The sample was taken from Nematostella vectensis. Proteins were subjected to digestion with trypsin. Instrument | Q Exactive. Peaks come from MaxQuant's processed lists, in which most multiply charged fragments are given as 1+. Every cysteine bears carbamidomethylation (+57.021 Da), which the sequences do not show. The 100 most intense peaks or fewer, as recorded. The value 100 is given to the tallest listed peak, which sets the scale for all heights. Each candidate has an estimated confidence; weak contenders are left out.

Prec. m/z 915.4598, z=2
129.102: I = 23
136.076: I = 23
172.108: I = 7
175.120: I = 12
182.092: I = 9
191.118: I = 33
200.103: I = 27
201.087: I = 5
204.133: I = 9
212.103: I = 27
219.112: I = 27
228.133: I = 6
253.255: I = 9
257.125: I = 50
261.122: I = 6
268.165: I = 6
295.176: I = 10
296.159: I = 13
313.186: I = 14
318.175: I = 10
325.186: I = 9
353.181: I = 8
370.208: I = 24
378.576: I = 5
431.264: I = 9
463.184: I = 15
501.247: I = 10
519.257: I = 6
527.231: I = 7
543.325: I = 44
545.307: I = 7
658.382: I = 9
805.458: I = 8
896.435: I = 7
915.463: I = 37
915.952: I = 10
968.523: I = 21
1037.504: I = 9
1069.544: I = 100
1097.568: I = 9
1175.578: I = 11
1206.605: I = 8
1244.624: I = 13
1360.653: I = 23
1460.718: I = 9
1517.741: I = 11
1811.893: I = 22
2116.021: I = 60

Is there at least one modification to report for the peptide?
Negative.

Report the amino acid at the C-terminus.
K, lysine.

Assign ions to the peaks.
204.133  y2
318.175  y3
431.264  y4
545.307  y5
658.382  y6
805.458  y7
968.523  y8
1097.568  y9
1244.624  y10
1460.718  y12
1517.741  y13
200.103  b2
313.186  b3
370.208  b4
129.102  y1-H2O
182.092  b2-H2O
295.176  b3-H2O
296.159  b3-NH3
353.181  b4-NH3
172.108  a2
915.463  precursor++
136.076  immonium Y

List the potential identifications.
QAIGSEFEYFLNLNGK (99%)